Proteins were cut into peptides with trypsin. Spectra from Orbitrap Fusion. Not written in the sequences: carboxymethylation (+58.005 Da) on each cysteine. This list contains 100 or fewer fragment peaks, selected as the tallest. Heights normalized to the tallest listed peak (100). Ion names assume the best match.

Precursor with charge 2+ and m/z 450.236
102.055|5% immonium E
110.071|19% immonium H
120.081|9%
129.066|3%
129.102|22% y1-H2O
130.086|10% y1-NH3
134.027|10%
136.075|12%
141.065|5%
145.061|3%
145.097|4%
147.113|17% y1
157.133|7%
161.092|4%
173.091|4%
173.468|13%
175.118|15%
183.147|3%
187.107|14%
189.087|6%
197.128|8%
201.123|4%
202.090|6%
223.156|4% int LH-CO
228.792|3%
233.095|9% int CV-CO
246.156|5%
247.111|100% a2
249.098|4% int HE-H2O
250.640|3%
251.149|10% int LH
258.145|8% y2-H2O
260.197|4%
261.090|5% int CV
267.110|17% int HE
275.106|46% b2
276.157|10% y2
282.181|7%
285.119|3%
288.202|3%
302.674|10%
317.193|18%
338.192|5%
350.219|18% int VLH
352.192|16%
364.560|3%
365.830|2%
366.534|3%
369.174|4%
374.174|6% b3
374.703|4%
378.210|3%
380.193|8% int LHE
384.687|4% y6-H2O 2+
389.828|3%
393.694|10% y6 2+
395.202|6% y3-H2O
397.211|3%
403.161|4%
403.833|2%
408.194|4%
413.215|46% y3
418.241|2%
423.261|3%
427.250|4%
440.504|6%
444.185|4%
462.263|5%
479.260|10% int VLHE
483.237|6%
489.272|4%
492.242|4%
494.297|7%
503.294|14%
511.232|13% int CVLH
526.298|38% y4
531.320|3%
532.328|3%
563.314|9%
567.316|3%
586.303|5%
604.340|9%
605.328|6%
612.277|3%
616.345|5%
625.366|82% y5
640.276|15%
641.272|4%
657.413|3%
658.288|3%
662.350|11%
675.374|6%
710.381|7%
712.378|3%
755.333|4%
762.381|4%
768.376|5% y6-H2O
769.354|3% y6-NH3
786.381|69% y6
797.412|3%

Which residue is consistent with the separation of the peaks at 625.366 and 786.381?
The match is cysteine (C) with carboxymethylation: gap 161.015, residue mass 161.015.

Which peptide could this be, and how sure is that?
LCVLHEK (secure)